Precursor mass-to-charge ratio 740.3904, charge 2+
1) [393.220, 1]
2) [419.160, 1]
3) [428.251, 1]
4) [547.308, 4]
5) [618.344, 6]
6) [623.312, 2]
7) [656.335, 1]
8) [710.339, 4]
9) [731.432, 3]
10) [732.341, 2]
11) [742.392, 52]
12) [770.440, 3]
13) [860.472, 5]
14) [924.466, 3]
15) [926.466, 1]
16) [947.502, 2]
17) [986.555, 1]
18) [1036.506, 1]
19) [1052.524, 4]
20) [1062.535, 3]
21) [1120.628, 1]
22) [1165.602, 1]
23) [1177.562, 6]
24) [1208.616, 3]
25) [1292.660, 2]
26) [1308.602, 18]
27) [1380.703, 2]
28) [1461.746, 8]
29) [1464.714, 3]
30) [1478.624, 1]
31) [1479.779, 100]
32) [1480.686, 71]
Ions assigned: p 1479.779, y7-CH4SO 860.472, y8 1052.524, y6 710.339, y7 924.466, b7 770.440, y12 1380.703, y11-NH3 1292.660, y5 623.312, y9 1165.602, y3 393.220, b5 428.251
Proposed sequence: VAGSLQK[hydroxyisobutyryl]STEVM[Oxidation]K, weak

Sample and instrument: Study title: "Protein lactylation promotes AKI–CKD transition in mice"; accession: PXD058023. Source organism: Mus musculus. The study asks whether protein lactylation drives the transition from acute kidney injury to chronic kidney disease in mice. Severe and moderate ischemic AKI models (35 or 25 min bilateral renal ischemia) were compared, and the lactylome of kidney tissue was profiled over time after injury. Sample conditions: material: kidney. Enzyme: trypsin. Run on timsTOF Pro. Peaks come from MaxQuant's processed lists, in which most multiply charged fragments are given as 1+.